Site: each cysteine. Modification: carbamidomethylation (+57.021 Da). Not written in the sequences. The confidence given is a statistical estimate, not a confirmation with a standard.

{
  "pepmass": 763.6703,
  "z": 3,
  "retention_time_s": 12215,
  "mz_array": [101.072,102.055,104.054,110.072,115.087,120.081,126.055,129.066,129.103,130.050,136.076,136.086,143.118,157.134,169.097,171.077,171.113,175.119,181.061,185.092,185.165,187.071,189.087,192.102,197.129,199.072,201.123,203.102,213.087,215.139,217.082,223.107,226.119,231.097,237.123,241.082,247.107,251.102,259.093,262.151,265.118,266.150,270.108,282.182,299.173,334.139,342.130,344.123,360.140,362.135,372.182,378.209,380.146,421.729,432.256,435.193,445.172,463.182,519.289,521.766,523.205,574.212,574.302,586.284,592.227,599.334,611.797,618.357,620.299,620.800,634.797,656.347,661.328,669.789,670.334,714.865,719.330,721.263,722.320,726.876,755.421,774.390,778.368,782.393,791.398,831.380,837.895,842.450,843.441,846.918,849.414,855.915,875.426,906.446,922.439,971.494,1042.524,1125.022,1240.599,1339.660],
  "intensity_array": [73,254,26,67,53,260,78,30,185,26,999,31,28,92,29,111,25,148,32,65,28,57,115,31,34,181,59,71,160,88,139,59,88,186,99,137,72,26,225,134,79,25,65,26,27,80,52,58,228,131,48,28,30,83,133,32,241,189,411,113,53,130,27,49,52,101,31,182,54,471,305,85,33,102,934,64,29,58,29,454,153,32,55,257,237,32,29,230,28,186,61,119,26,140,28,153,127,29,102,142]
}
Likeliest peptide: ESYTEEIVS[+79.9663]EAESHVSGISR
Probability: 0.99
Theoretical neutral mass: 2287.9846 Da | Bond coverage: 14 of 19 | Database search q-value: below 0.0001 | From protein: Deoxynucleotidyltransferase terminal-interacting protein 2 (DNTTIP2, Q5QJE6) | Species: Homo sapiens | Precursor neutral mass: 2287.989 Da | Residues whose order the peaks leave open: E1-S2, T4-I7, G17-I18
Marked peaks: a1 = 102.06; imm(H) = 110.07; imm(Y) = 136.08; int. GI-28 = 143.12; int. GI = 171.11; y1 = 175.12; a2 = 189.09; b2-18 = 199.07; int. IS = 201.12; int. TE-28 = 203.10; int. TE-18 = 213.09; b2 = 217.08; int. SY-28 = 223.11; int. TE = 231.10; int. YT-28 = 237.12; int. EE-18 = 241.08; int. YT-18 = 247.11; int. SY = 251.10; int. EE = 259.09; y2 = 262.15; int. YT = 265.12; int. TEE-18 = 342.13; int. TEE = 360.14; b3-18 = 362.14; y7^2 = 378.21; b3 = 380.15; y8^2 = 421.73; y4 = 432.26; b4-18 = 463.18; y5 = 519.29; y10^2 = 521.77; int. YTEE = 523.21; y11^2 = 586.28; b5-18 = 592.23; y6 = 618.36; y12-98^2 = 620.80; y12^2 = 669.79; y13-98^2 = 670.33; y13^2 = 719.33; b6-18 = 721.26; y14-98^2 = 726.88; y7 = 755.42; y15-98^2 = 791.40; y15-18^2 = 831.38; y8 = 842.45; y16-98^2 = 855.92; y17-98^2 = 906.45; y9 = 971.49; y10 = 1042.52; y12-98 = 1240.60; y13-98 = 1339.66

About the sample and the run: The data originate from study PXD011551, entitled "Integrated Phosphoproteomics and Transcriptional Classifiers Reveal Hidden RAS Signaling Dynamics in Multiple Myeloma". The sample under study is from Homo sapiens. Sample details: health: multiple myeloma; strain: MM.1S; extract: phosphopeptide enrichment (Fe3+-IMAC). Protease for the digest: trypsin. The mass spectrometer used was Q Exactive Plus, with HCD as the fragmentation method.